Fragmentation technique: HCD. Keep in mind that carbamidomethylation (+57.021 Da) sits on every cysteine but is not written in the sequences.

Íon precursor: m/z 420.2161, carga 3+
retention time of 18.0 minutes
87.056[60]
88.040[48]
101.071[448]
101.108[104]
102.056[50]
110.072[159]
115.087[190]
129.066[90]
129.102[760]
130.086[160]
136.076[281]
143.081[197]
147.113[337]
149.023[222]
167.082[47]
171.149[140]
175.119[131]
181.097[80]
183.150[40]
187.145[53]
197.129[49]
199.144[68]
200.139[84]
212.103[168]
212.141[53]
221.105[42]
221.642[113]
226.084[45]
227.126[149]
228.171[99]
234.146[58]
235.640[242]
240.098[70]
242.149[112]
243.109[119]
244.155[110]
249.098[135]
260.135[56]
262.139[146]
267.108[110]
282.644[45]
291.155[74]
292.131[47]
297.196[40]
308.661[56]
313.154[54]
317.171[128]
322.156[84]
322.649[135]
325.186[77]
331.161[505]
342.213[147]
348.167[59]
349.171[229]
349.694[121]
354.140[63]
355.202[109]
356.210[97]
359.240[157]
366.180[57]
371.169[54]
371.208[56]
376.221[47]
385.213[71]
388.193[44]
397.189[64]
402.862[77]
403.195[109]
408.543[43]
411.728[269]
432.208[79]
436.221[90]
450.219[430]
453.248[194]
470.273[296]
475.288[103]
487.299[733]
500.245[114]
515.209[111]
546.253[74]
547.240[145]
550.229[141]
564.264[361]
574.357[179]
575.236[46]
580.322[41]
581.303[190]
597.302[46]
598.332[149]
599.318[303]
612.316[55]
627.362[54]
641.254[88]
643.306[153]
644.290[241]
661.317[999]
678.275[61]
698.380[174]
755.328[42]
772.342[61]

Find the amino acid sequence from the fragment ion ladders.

For the precursor at m/z 420.2161 in charge state 3+, the neutral mass is 1257.626 Da.

y series, C-terminal end first, starting from the mass of water plus a proton (19.018):
y1 147.113: +128.095 = K
y2 262.139: +115.026 = D
y3 349.171: +87.032 = S
y4 450.219: +101.048 = T
y5 564.264: +114.045 = N
y6 661.317: +97.053 = P
Interval from the last y ion to the full peptide (MH+): 597.32 = a stretch of undetermined residues

With a proton (1.007) as the starting point, the b ladder from the N-terminus reads:
b2 228.171: +227.164 = tentatively K + V, order unknown
b3 342.213: +114.042 = N
b4 470.273: +128.060 = Q
b5 598.332: +128.059 = Q

So far the sequence reads {227.164}NQQPNTSDK, with masses in place of the unread parts.

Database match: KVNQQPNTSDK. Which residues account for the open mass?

KV weighs 227.163, for the gap of 227.164.
Total: 1257.631 Da calculated, 1257.626 Da from the precursor.

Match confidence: 0.99
Fragment annotation: 87.056 (imm(N)) | 88.040 (imm(D)) | 101.071 (imm(Q)) | 101.108 (a1) | 129.102 (y1-H2O) | 130.086 (y1-NH3) | 147.113 (y1) | 212.103 (int. PN) | 227.126 (b4-NH3^2+) | 228.171 (b2) | 235.640 (b4^2+) | 243.109 (int. NQ) | 262.139 (y2) | 291.155 (b5-NH3^2+) | 322.156 (y6-H2O^2+) | 322.649 (y6-NH3^2+) | 325.186 (b3-NH3) | 331.161 (y6^2+) | 342.213 (b3) | 349.171 (y3) | 371.169 (int. NQQ) | 432.208 (y4-H2O) | 450.219 (y4) | 453.248 (b4-NH3) | 470.273 (b4) | 515.209 (int. PNTSD) | 546.253 (y5-H2O) | 547.240 (y5-NH3) | 564.264 (y5) | 580.322 (b5-H2O) | 581.303 (b5-NH3) | 598.332 (b5) | 643.306 (y6-H2O) | 644.290 (y6-NH3) | 661.317 (y6) | 772.342 (y7-NH3)